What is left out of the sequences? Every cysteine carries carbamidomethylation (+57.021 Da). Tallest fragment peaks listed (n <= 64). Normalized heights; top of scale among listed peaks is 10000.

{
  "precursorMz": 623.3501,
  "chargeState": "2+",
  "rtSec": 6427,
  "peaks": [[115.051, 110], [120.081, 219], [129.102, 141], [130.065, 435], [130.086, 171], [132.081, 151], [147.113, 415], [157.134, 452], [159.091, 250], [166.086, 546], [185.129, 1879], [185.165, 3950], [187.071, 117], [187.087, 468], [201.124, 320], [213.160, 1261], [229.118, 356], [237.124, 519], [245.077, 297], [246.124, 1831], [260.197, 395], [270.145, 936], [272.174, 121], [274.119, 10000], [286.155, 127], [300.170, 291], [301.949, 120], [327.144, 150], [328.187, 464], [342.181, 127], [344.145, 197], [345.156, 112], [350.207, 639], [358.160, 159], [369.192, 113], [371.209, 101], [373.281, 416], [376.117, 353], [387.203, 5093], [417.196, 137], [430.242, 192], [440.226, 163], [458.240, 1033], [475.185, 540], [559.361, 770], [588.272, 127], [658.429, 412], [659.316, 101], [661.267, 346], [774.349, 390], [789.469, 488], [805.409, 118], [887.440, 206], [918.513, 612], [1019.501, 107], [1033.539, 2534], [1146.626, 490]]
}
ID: VLDEMVWLIK
Confidence in the match: almost certain
Modifications: none
Calculated mass: 1244.6839 Da
Error: +1.4 ppm
Matched intensity: 33%
Bonds covered: 9 of 9
Measured neutral mass: 1244.686 Da
Annotation:
129.102 y1-H2O
130.086 y1-NH3
147.113 y1
159.091 W immonium
185.165 a2
213.160 b2
260.197 y2
328.187 b3
358.160 internal LDE
373.281 y3
376.117 internal DEM
417.196 internal MVW
475.185 internal DEMV
559.361 y4
588.272 b5
658.429 y5
789.469 y6
918.513 y7
1033.539 y8
1146.626 y9

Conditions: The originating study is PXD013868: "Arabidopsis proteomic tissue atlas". The sample under study is from Arabidopsis thaliana. Experimental condition: strain: Columbia-0; genotype: wild type. Cleaved with trypsin. Spectra were acquired by HCD fragmentation; the instrument was Q Exactive HF.